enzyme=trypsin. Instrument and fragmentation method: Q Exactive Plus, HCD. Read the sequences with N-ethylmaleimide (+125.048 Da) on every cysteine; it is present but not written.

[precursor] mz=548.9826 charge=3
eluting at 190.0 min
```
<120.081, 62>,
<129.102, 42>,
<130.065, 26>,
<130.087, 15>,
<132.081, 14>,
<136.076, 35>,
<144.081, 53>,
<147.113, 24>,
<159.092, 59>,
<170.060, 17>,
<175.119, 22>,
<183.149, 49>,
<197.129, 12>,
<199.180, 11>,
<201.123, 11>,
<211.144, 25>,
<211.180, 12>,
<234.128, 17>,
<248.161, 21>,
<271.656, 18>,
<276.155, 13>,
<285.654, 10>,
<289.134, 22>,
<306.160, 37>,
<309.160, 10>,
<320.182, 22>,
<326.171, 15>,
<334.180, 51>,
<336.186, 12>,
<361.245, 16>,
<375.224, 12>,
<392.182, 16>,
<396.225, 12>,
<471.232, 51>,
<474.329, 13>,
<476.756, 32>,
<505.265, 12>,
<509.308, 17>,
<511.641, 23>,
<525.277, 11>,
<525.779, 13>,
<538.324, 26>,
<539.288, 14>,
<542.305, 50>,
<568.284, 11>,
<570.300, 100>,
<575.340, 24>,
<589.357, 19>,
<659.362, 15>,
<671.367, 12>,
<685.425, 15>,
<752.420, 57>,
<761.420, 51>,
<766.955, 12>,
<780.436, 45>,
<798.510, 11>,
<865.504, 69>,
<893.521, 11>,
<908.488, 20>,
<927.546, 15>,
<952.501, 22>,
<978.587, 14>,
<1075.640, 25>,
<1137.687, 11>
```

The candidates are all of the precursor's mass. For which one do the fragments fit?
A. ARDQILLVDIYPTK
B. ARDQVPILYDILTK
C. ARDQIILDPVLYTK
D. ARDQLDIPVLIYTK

The answer is ARDQVPILYDILTK, option B. Compare the matched b and y ions: 3 for A, 16 for B, 3 for C and 3 for D.

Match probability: 0.99
Assignments: 570.30 (b5) | 865.50 (y7) | 752.42 (y6) | 471.23 (b4) | 334.18 (b6²⁺) | 542.31 (a5) | 780.44 (b7) | 129.10 (y1-H2O) | 136.08 (imm(Y)) | 538.32 (y9²⁺) | 1075.64 (y9) | 147.11 (y1) | 248.16 (y2) | 589.36 (y5) | 392.18 (internal LYD) | 361.25 (y3) | 130.09 (y1-NH3) | 978.59 (y8) | 474.33 (y4) | 505.27 (internal ILYD) | 893.52 (b8) | 285.65 (b5²⁺)
Looks chimeric with: WFWSIVEK, 2+, precursor 547.79. Ions: 276.16 (y2) | 375.22 (y3) | 575.34 (y5) | 761.42 (y6) | 908.49 (y7)